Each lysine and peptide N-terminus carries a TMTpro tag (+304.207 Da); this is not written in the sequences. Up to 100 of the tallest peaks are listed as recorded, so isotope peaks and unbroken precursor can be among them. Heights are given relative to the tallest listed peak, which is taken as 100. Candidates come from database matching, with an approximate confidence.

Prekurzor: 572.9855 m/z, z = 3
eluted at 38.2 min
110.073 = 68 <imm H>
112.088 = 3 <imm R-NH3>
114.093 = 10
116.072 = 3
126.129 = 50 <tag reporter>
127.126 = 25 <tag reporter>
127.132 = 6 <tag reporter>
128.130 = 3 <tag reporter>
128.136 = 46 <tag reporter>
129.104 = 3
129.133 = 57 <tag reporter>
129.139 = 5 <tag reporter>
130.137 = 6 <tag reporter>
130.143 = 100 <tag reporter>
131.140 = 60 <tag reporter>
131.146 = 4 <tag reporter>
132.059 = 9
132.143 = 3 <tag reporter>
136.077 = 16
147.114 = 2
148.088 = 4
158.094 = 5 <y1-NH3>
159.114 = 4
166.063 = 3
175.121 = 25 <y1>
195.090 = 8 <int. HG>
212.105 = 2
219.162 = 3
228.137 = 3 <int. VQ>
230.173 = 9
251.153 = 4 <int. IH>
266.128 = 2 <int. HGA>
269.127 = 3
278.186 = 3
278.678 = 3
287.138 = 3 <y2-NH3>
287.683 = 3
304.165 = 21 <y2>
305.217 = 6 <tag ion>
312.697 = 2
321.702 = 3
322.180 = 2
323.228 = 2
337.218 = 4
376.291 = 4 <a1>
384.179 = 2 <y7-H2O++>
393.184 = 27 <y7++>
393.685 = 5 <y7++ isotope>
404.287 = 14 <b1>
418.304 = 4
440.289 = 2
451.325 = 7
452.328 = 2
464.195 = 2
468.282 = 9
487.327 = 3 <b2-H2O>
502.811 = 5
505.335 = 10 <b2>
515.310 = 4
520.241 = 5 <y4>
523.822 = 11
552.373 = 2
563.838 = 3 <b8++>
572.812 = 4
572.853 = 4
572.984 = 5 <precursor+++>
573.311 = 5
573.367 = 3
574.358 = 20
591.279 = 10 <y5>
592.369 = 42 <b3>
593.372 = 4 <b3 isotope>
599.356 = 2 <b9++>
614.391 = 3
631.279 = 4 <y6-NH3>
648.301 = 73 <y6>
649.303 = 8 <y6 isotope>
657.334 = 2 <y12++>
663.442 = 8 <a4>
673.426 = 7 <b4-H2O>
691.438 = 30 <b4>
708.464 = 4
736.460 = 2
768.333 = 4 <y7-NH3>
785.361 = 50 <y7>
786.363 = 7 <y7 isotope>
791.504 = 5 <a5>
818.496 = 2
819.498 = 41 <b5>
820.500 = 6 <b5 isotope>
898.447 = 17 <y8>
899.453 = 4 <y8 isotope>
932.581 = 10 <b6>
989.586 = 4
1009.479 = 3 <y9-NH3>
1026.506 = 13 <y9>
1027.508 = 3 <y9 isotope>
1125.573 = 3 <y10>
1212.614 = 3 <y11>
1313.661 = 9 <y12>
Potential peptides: {"VTSVQIHGASEER": 0.99}
Modified residues: only the fixed ones
Formula: C66[13C]7H122N20[15N]2O25
Precursor mass error: +12.8 ppm
Intensity explained: 83%
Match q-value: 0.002
Neutral mass: 1715.935 Da

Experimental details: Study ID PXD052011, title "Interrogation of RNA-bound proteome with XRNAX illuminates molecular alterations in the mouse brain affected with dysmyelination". Sampled organism(s): Mus musculus. Experimental condition: material: whole brain. The protease used was trypsin. Spectra from Q Exactive HF-X, fragmentation method HCD.